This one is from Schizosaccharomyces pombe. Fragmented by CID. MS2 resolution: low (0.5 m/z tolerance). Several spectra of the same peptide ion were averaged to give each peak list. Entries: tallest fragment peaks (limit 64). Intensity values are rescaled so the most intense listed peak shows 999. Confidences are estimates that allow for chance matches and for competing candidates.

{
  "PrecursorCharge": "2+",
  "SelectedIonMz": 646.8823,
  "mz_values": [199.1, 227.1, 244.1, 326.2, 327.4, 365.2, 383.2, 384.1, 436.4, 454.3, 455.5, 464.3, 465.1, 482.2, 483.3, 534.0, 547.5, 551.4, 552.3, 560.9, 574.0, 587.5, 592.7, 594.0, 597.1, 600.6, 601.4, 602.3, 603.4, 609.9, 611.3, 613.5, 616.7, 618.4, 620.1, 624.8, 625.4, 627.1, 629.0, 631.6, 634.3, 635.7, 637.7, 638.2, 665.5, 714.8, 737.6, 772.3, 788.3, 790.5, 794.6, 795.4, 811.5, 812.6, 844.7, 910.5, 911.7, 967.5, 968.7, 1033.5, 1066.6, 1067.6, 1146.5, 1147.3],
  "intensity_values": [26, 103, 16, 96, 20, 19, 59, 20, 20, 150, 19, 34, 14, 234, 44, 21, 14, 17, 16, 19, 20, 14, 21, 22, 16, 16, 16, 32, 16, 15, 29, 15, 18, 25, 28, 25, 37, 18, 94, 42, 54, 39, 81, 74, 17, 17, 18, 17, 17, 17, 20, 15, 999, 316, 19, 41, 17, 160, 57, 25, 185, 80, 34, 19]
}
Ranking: {"PEVGVPNLQVIK": 0.99}
Modifications: none | Calculated mass: 1291.7500 Da | Explained intensity: 72% | Stretches of unproven order: P1-E2, P6-V10
Ion assignments: 199.1 -> a2; 227.1 -> b2; 326.2 -> b3; 383.2 -> b4; 384.1 -> b4 isotope; 454.3 -> a5; 464.3 -> b5-H2O; 465.1 -> b5-H2O isotope; 482.2 -> b5; 483.3 -> b5 isotope; 534.0 -> y10++; 637.7 -> precursor-H2O++; 811.5 -> y7; 812.6 -> y7 isotope; 910.5 -> y8; 967.5 -> y9; 1033.5 -> b10; 1066.6 -> y10; 1067.6 -> y10 isotope; 1146.5 -> b11; 1147.3 -> b11 isotope